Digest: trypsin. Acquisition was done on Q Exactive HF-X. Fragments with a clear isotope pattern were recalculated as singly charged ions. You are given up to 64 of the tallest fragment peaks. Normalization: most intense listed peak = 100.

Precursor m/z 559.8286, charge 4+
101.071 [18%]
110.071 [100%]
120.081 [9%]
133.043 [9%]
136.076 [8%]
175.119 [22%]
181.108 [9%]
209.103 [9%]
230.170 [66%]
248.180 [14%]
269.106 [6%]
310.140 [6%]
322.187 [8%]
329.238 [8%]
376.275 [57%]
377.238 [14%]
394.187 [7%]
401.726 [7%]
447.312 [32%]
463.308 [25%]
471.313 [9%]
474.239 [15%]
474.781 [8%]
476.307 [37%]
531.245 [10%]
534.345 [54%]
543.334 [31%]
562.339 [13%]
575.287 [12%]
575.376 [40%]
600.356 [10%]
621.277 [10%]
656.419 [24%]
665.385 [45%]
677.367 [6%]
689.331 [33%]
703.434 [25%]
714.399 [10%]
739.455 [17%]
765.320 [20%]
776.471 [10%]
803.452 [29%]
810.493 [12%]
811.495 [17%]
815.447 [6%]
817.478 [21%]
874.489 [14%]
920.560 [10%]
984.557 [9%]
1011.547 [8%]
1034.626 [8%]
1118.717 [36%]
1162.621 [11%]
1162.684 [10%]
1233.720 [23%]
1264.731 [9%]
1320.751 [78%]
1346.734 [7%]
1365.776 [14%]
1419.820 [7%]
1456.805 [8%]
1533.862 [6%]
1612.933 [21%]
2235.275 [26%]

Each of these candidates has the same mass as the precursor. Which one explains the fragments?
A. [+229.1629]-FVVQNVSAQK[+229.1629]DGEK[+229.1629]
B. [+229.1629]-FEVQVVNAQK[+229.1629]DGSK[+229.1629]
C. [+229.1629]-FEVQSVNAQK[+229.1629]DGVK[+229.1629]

Answer: A

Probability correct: 0.99
Peak identities:
y1	376.275
y3	562.339
y4	677.367
y5	1034.626
y6	1162.684
y7	1233.720
y8	1320.751
y9	1419.820
y10	1533.862
b1	377.238
b2	476.307
b3	575.376
b4	703.434
b5	817.478
imm. Q	101.071
imm. F	120.081
tag ion	230.170